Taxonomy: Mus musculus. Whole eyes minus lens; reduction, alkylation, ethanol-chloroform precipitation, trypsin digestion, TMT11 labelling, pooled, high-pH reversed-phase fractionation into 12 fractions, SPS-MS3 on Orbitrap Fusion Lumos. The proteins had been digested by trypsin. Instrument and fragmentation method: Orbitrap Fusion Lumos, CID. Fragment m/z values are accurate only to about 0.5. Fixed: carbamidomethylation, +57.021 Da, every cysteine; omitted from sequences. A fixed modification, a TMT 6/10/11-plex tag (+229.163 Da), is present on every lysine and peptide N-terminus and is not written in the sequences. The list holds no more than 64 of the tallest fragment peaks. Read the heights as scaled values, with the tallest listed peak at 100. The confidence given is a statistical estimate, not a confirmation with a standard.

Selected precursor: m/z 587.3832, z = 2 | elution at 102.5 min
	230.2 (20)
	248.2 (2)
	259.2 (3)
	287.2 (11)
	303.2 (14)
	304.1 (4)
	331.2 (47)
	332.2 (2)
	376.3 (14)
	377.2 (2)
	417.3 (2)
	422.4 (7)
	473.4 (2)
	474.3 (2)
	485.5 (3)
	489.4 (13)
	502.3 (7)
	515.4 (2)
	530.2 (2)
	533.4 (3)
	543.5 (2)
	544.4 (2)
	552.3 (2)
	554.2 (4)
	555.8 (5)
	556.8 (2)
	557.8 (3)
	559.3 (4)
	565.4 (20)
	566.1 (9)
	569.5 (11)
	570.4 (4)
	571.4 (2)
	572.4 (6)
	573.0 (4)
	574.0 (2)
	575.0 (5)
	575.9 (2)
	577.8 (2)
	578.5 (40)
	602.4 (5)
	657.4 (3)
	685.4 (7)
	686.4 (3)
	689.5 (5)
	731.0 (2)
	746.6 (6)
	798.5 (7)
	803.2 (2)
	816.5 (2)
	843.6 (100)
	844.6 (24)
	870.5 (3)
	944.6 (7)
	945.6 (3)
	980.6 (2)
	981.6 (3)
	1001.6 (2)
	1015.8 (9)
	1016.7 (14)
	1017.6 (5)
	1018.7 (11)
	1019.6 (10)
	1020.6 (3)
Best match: TPGSLLK
Conf.: 0.99
Also possible: nothing close
Modified residues: only the fixed ones; Chemical formula: C48[13C]8H98N10[15N]2O14; Share of listed intensity explained: 57%; Source protein: APC membrane recruitment protein 2 (Amer2, Q8CCJ4); Location: 599-605
Fragment ions: y1 376.3, y2 489.4, y3 602.4, y4 689.5, y5 746.6, y6 843.6, y6^2+ 422.4, b1 331.2, b4 572.4, b5 685.4, b6 798.5, a1 303.2, a5 657.4, p-H2O^2+ 578.5, y1 13C 377.2, b5 13C 686.4, y6 13C 844.6